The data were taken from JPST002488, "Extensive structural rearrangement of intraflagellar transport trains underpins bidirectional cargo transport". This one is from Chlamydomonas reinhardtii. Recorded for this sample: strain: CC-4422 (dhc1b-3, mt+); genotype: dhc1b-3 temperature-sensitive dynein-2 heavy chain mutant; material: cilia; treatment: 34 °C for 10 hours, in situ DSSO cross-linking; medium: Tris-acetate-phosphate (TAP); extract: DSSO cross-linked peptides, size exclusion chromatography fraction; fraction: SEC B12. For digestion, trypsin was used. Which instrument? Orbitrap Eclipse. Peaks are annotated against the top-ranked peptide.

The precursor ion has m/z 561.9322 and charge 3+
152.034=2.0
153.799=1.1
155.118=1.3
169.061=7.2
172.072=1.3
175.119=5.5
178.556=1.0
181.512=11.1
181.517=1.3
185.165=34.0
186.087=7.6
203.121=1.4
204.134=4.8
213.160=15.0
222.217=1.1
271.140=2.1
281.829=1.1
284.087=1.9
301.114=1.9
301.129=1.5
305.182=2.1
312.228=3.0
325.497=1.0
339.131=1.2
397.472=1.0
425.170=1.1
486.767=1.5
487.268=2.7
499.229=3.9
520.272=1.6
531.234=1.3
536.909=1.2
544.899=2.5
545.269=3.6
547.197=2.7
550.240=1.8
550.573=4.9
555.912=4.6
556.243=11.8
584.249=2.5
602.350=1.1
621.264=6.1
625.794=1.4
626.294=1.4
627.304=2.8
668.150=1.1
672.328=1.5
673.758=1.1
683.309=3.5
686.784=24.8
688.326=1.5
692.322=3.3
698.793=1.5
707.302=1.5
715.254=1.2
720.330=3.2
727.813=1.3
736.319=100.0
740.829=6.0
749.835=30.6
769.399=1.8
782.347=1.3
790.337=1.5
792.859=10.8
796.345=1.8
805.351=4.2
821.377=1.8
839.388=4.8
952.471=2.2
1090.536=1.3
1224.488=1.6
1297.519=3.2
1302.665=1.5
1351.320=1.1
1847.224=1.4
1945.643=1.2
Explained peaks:
- 175.119: y1
- 185.165: a2
- 213.160: b2
- 312.228: b3
- 499.229: y7++
- 584.249: y4
- 621.264: y9++
- 686.784: y10++
- 736.319: y11++
- 792.859: y12++
- 1224.488: y9-NH3
Ranking:
1) VIVMEDRQEYMDR: almost certain, 99%
Modifications: none; Elemental formula: C70H114N20O24S2; Calculated monoisotopic mass: 1682.7756 Da; Matched intensity: 52%; Cleavages seen: 7 of 12; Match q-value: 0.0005; Protein match: Peptide deformylase (CHLRE_03g172100v5, A0A2K3DX46)